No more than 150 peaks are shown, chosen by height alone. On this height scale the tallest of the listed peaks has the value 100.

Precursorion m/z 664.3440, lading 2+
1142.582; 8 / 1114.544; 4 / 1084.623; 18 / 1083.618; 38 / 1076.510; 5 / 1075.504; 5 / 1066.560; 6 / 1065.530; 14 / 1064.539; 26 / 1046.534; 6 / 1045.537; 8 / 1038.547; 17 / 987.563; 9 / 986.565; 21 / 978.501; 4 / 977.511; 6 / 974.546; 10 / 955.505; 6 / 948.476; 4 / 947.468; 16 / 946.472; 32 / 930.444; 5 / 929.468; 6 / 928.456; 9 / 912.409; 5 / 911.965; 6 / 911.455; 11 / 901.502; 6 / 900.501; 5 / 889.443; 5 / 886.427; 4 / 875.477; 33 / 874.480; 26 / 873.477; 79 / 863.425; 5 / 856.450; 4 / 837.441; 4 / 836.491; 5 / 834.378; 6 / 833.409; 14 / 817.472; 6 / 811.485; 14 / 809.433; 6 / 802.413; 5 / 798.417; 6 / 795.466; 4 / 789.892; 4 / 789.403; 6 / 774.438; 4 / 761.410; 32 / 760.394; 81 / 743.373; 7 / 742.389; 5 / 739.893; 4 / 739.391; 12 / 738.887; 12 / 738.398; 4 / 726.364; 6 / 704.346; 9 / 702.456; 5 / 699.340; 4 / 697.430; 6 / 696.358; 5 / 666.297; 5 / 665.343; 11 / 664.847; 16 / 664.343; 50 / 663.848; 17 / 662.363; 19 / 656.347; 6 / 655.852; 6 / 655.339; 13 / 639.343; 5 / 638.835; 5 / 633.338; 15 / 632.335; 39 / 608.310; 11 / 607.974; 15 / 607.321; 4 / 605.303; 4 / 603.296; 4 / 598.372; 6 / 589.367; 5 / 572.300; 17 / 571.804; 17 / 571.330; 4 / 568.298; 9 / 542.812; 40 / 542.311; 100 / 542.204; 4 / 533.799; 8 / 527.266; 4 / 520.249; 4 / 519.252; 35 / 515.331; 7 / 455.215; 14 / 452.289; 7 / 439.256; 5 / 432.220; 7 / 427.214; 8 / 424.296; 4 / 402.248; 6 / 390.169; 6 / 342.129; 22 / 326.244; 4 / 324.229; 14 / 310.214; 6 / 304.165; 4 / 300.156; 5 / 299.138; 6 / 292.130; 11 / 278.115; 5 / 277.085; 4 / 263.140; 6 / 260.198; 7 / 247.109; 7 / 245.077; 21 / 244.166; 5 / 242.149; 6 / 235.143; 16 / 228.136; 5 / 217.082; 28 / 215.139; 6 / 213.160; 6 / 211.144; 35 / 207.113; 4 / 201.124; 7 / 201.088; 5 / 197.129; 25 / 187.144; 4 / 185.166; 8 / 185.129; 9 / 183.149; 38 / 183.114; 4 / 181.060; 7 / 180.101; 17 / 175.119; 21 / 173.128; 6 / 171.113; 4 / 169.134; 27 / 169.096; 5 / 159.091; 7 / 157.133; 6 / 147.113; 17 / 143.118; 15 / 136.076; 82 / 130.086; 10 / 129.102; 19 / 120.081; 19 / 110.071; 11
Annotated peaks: 175.119 = y1; 304.165 = y2; 432.220 = y3; 519.252 = y4; 632.335 = y5; 760.394 = y6; 873.477 = y7; 986.565 = y8; 1083.618 = y9; 542.311 = y9(2+); 245.077 = b2; 342.129 = b3; 455.215 = b4; 568.298 = b5; 696.358 = b6; 809.433 = b7; 742.389 = y6-H2O; 743.373 = y6-NH3; 856.450 = y7-NH3; 533.799 = y9-NH3(2+); 217.082 = a2; 655.339 = prec-H2O(2+); 664.343 = prec(2+); 324.229 = PLL internal; 452.289 = PLLQ internal; 542.812 = y9(2+) 13C; 633.338 = y5 13C; 664.847 = prec(2+) 13C; 665.343 = prec(2+) 13C2; 874.480 = y7 13C; 987.563 = y8 13C; 1084.623 = y9 13C
Likeliest peptide: DEPLLQLSQER
Chance of being right: 0.99
Close rivals: n/a
Mods: none | Chemical formula: C56H94N16O21 | Theoretical neutral mass: 1326.6779 Da | Mass error: -3.4 ppm | Explained intensity: 40% | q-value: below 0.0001 | Neutral mass: 1326.673 Da | Stretches of unproven order: D1-E2

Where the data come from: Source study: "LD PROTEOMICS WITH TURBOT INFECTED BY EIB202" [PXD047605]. The sample derives from Scophthalmus maximus. Turbot were injected intraperitoneally with PBS, live Edwardsiella piscicida EIB202, or inactivated EIB202 to test how immune stimulation changes the liver lipid droplet proteome. Liver lipid droplets were isolated 48 hours after injection and analysed by label-free quantitative proteomics. Experimental condition: material: liver lipid droplets; time: 48 hours post-injection; treatment: PBS injection (control). Protease: trypsin. Tandem mass spectra were obtained on Q Exactive HF by means of HCD fragmentation.